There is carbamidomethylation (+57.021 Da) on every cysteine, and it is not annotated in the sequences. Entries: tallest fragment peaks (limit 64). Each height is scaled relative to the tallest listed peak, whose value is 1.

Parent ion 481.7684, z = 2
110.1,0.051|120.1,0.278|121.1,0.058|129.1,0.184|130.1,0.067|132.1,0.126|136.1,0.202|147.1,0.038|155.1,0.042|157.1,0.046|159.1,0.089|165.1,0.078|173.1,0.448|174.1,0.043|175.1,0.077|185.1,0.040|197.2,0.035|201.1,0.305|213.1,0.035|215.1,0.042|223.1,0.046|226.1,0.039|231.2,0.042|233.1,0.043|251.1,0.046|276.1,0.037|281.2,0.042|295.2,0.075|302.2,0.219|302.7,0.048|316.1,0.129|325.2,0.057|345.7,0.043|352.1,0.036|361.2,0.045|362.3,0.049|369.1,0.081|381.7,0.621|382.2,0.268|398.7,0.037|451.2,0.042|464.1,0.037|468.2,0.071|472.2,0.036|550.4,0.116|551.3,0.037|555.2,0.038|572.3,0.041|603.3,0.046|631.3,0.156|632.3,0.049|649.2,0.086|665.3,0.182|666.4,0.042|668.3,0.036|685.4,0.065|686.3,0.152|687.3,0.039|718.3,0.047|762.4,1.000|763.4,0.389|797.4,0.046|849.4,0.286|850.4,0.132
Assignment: ISPDRVYI [confident, 99%]
Monoisotopic mass: 961.5233 Da
Cleavages seen: 6 of 7
Organism: Homo sapiens
Order not fixed by the main ion series: R5-V6
Peak labels:
mz,ion
762.4,y(6)
381.7,y(6)++
173.1,a(2)
763.4,y(6) M+1
201.1,b(2)
849.4,y(7)
136.1,imm(Y)
665.3,y(5)
850.4,y(7) M+1
132.1,y(1)
550.4,y(4)
295.2,y(2)
666.4,y(5) M+1
668.3,b(6)

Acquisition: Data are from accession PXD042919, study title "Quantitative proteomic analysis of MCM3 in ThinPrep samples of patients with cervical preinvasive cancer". Taxonomy: Homo sapiens. Sample conditions: material: cervical cytology cells (ThinPrep liquid-based sample); method: Orbitrap Fusion Lumos, DDA. Proteins were cut into peptides with trypsin. Fragment m/z values are accurate only to about 0.5.